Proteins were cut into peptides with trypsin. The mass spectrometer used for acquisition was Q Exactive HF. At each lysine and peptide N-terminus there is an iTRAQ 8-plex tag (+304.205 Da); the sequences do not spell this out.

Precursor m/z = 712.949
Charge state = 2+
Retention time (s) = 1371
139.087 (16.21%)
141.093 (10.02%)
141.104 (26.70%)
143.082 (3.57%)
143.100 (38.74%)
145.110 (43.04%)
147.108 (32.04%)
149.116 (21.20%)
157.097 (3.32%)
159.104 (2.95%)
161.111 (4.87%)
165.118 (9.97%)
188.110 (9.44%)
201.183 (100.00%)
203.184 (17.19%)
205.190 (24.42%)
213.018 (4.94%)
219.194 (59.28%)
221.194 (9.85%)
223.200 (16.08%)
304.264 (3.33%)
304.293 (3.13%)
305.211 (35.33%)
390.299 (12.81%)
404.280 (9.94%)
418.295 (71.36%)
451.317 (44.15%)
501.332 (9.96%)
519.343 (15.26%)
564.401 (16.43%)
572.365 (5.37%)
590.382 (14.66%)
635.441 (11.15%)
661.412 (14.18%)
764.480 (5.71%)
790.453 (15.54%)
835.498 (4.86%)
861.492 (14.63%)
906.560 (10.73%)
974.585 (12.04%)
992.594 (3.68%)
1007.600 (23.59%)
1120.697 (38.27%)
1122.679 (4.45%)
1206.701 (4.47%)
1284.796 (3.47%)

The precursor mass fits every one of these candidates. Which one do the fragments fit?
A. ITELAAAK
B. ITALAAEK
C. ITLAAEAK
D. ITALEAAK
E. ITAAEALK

E, sequence ITAAEALK. The matched b and y ions number 6 for A, 7 for B, 6 for C, 7 for D and 13 for E.

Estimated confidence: 0.99
Peak annotations:
418.295	b1
451.317	y1
305.211	cleaved tag
1007.600	y7
564.401	y2
790.453	b5
519.343	b2
590.382	b3
861.492	b6
661.412	b4
390.299	a1
974.585	b7
635.441	y3
906.560	y6
501.332	b2-H2O
764.480	y4
572.365	b3-H2O